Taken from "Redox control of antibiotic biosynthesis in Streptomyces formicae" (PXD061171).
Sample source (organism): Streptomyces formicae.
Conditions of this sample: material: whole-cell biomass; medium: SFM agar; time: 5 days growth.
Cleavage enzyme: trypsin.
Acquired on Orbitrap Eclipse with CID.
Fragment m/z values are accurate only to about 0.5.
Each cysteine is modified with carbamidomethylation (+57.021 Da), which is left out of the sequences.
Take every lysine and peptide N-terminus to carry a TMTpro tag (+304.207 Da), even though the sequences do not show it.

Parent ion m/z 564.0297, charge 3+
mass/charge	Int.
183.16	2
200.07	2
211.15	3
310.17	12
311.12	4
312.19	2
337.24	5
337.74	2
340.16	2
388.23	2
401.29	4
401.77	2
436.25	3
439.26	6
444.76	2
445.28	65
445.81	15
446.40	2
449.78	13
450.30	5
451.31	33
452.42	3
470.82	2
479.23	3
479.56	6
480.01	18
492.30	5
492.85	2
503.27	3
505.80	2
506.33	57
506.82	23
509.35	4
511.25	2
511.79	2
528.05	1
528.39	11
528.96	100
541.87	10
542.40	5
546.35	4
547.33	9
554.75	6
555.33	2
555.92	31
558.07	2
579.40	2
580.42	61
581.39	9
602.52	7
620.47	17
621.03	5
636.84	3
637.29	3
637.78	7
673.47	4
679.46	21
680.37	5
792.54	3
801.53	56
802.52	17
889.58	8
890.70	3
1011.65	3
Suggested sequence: VVVAQPLVEK
Match confidence: 0.99
Calculated mass: 1689.0686 Da
Intensity explained: 59%
Bond coverage: 8 of 9
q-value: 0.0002
Species: Streptomyces formicae
Measured neutral mass: 1689.067 Da
Stretches of unproven order: V1-V2
Annotated peaks: 445.28 [y5++] | 580.42 [y2+] | 506.33 [b7++] | 801.53 [b5+] | 451.31 [y1+] | 555.92 [b8++] | 679.46 [y3+] | 620.47 [b9++] | 802.52 [b5+ M+1] | 449.78 [b6++] | 547.33 [b8-H2O++ or b8-NH3++] | 581.39 [y2+ M+1] | 889.58 [y5+] | 602.52 [b3+] | 680.37 [y3+ M+1] | 401.29 [b5++] | 509.35 [y6++] | 673.47 [b4+] | 792.54 [y4+] | 503.27 [b2+] | 890.70 [y5+ M+1] | 1011.65 [b7+] | 452.42 [y1+ M+1]